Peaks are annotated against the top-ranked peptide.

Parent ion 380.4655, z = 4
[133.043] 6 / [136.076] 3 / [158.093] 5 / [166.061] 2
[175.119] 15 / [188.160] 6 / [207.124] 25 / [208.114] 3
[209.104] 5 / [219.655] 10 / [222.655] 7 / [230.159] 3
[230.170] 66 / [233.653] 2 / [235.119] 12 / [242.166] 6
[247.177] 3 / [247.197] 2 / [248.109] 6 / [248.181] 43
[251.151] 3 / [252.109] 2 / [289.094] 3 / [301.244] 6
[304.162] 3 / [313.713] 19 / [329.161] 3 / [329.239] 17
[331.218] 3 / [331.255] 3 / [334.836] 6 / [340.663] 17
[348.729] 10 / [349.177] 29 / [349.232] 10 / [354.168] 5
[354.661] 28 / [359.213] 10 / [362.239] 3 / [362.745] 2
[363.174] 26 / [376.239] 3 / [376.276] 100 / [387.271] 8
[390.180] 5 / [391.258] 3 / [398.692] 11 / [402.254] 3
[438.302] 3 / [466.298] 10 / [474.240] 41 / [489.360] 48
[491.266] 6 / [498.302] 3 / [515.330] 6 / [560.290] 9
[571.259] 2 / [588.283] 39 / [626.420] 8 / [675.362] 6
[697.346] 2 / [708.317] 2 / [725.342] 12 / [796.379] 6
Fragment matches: 376.276 [y1] | 489.360 [y2] | 626.420 [y3] | 313.713 [y3^2] | 362.239 [y4^2] | 359.213 [b1] | 474.240 [b2] | 588.283 [b3] | 725.342 [b4] | 363.174 [b4^2] | 796.379 [b5] | 398.692 [b5^2] | 571.259 [b3-NH3] | 708.317 [b4-NH3] | 354.168 [b4-H2O^2] | 354.661 [b4-NH3^2] | 390.180 [b5-NH3^2] | 331.218 [a1] | 560.290 [a3] | 697.346 [a4] | 207.124 [internal PH-CO] | 209.104 [internal HA] | 235.119 [internal PH] | 251.151 [internal HL] | 252.109 [internal NH] | 230.170 [whole tag]
Suggested sequence: (tmt)-EDNHAPHLK(tmt) (confidence 99%)
Modified residues: a TMT 6/10/11-plex tag on the N-terminus and a TMT 6/10/11-plex tag on K9 | Elemental formula: C61[13C]8H109N17[15N]2O19 | Calculated monoisotopic mass: 1517.8356 Da | Precursor error: -1.8 ppm | Bonds covered: 8 of 8 | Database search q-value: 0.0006 | Taxon: Homo sapiens | Measured neutral mass: 1517.833 Da | Residues whose order the peaks leave open: none

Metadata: Sample organism: Homo sapiens. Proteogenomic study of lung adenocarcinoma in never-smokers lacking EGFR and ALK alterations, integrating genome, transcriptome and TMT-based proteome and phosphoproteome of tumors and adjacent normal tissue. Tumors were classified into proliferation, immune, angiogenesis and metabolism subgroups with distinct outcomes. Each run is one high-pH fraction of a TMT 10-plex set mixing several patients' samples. Sample conditions: material: lung tissue; clinical group: never-smoker lung adenocarcinoma without EGFR or ALK alteration; extract: tryptic peptides, high-pH reversed-phase fraction, global proteome; fraction: 23. The digesting enzyme was trypsin. Instrument: Q Exactive; fragmentation: HCD.